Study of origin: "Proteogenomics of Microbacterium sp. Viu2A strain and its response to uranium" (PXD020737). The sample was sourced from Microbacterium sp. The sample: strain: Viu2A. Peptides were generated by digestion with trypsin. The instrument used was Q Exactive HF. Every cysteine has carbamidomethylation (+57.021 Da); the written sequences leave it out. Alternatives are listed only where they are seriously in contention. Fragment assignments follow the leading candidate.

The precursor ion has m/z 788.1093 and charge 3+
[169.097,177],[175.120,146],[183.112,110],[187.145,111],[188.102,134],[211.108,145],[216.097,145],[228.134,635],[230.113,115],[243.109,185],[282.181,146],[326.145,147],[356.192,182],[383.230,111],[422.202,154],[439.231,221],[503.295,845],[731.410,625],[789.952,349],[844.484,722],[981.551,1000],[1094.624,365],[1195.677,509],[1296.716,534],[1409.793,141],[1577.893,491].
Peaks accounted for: 169.097 int. PA, 175.120 y1, 188.102 int. NT-CO, 211.108 b2-NH3, 216.097 int. NT, 228.134 b2, 230.113 int. QT, 243.109 int. NQ, 282.181 int. PAL, 356.192 b3, 383.230 int. TPAL, 439.231 b4-H2O, 503.295 y4, 731.410 y6, 844.484 y7, 981.551 y8, 1094.624 y9, 1195.677 y10, 1296.716 y11, 1409.793 y12, 1577.893 y14
Assignment: LNQTLNTPALTTLHLLDSQLR (99%)
Elemental formula: C103H176N30O33; Share of listed intensity explained: 90%; Bonds covered: 12 of 20; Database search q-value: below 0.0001; Neutral mass: 2361.306 Da